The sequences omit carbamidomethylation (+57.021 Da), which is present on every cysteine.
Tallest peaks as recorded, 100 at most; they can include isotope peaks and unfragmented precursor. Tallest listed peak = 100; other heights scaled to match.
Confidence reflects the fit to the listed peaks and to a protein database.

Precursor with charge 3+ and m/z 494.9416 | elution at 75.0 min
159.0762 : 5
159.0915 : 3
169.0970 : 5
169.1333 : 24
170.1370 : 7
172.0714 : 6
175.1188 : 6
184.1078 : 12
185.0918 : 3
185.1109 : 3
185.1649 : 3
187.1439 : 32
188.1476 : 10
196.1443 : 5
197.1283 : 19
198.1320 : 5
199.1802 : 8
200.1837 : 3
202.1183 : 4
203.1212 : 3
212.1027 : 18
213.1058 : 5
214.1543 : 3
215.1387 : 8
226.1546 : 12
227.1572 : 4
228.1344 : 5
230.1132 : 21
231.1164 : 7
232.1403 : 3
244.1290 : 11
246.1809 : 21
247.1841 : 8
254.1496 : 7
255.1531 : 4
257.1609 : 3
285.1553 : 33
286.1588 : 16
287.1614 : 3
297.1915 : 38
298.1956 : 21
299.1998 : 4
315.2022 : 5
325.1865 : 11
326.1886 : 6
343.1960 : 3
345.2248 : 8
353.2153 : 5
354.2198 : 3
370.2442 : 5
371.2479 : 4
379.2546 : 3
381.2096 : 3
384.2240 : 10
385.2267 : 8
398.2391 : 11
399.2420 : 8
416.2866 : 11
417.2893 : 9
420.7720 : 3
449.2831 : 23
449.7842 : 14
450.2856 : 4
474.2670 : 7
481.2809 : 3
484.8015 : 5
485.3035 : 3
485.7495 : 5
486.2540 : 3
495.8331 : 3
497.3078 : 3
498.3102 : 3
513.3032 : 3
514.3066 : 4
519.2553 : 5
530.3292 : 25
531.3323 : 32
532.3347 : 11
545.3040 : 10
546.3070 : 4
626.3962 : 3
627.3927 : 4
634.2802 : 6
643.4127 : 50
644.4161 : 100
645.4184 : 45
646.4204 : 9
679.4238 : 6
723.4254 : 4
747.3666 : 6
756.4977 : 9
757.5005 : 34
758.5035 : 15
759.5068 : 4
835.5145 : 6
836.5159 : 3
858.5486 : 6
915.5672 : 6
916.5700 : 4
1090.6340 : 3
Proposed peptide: LLRPAQVGVSSMPAG
Match confidence: probable, 90%
Alternatives: -
Mods: none; Molecular formula: C64H111N19O19S; Precursor mass error: +0.4 ppm; Share of listed intensity explained: 4%; Bond coverage: 3 of 14; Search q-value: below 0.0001
Labelled peaks:
mz,ion
244.1290,y3
199.1802,a2
835.5145,b8
679.4238,b6
1090.6340,b11-H2O
836.5159,b8 iso1

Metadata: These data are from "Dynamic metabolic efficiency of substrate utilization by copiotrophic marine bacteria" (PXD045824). The study's record names Alteromonas macleodii and Ruegeria pomeroyi DSS-3. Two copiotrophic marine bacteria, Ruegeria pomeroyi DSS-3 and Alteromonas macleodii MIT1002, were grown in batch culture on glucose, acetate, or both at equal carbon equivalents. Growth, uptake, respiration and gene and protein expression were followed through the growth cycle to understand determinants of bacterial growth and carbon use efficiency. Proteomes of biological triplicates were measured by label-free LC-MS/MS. Conditions of this sample: strain: DSS-3; material: cells; medium: glucose + acetate. Peptides were generated by digestion with trypsin. Instrument: Orbitrap Fusion.